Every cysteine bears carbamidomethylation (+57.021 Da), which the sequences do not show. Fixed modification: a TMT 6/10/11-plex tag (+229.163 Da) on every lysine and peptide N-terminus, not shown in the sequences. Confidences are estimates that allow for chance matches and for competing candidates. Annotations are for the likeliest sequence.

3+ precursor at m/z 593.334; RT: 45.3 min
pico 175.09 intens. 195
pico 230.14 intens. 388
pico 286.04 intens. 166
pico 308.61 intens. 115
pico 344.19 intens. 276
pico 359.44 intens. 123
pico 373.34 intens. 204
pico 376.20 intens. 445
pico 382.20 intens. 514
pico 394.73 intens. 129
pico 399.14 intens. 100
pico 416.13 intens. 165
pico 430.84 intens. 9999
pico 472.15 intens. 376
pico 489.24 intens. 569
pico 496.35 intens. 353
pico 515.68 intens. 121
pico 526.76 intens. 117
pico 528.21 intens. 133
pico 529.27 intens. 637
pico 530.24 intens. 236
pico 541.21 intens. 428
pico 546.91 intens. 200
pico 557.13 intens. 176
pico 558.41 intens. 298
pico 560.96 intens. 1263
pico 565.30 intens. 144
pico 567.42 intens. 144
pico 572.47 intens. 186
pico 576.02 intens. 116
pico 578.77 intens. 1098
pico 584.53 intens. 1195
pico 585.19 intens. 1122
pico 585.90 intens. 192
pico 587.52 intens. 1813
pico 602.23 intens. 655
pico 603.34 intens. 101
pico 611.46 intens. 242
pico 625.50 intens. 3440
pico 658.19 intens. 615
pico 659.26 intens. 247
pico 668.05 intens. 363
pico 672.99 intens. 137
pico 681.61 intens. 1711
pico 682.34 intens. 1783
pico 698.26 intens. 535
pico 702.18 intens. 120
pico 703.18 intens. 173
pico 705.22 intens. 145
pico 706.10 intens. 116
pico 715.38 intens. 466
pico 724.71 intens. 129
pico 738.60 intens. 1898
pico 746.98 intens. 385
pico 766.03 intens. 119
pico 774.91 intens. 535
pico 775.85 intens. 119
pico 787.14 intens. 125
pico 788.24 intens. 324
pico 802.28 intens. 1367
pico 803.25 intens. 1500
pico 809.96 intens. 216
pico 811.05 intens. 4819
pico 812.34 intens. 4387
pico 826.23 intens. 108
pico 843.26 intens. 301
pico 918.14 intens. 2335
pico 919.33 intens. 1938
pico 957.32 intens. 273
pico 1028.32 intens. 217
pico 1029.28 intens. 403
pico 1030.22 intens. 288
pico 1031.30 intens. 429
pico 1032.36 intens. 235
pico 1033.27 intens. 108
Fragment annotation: b3²⁺ = 373.34 | b4²⁺ = 430.84 | b5²⁺ = 496.35 | y4 = 529.27 | y4 M+1 = 530.24 | b6²⁺ = 560.96 | precursor-H2O³⁺ = 587.52 | b7²⁺ = 625.50 | y5 = 658.19 | y5 M+1 = 659.26 | b8²⁺ = 682.34 | b9²⁺ = 738.60 | b10²⁺ = 802.28 | b4-NH3 = 843.26 | y7 = 918.14
Match: GKTDMEEIIQR - confident
Molecular formula: C70[13C]8H134N18[15N]2O24S | Monoisotopic mass: 1776.9810 Da | Share of listed intensity explained: 46% | Bonds covered: 8 of 10 | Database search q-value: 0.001 | From protein: Polyadenylate-binding protein-interacting protein 1 (Paip1, Q8VE62) | Protein positions: 259-269

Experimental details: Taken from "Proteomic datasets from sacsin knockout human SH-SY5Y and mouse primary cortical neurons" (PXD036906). The specimen is from Mus musculus. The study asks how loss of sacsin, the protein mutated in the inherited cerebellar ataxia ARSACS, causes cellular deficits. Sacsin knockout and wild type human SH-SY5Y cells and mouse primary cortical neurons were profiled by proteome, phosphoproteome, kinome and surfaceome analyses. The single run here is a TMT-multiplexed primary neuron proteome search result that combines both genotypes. Proteins were proteolysed with trypsin. Precursor fragmentation: CID. Fragment m/z values are accurate only to about 0.5.